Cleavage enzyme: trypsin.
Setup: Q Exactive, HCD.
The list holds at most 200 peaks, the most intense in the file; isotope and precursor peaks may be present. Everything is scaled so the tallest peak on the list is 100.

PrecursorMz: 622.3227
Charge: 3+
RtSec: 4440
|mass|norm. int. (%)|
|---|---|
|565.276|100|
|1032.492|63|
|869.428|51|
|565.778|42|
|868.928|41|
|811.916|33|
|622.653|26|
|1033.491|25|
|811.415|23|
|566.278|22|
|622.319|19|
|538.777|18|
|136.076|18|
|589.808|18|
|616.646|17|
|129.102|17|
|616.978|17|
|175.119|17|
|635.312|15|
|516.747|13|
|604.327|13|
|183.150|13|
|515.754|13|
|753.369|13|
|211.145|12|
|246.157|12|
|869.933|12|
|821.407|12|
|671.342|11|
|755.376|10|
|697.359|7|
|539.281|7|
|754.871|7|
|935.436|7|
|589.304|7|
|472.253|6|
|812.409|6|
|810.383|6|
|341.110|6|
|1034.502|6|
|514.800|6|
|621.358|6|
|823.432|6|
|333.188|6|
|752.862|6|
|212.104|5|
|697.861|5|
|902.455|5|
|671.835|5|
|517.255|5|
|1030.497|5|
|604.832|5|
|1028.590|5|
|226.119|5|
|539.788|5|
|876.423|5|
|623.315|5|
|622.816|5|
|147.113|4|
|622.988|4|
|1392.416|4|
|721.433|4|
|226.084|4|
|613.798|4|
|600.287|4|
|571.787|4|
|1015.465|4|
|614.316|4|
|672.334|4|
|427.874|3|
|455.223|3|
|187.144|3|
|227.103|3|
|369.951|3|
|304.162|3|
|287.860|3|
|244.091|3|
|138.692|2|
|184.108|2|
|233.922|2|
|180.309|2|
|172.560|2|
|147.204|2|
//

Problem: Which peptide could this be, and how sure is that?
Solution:
* KDLDADREVTFLEASR, probability 99%

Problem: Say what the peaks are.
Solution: 869.428 [y15++ M+1] | 868.928 [y15++] | 811.916 [y14++ M+1] | 622.653 [prec+++ M+1] | 811.415 [y14++] | 622.319 [prec+++] | 616.646 [prec-NH3+++] | 616.978 [prec-NH3+++ M+1] | 175.119 [y1] | 604.327 [y10++] | 869.933 [y15++ M+2] | 755.376 [y13++ M+1] | 697.359 [y12++] | 754.871 [y13++] | 823.432 [y7] | 333.188 [y3] | 697.861 [y12++ M+1] | 604.832 [y10++ M+1] | 226.119 [b2-H2O] | 622.988 [prec+++ M+2] | 227.103 [b2-NH3]

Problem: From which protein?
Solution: Ras-related protein Rab-4A (Rab4a, P56371), residues 128 to 143.

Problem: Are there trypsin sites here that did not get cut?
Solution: Cleavage was missed after K1 and R7, for a total of 2.

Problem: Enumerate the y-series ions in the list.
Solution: y1, y3, y7, y10, y12, y13, y14 and y15.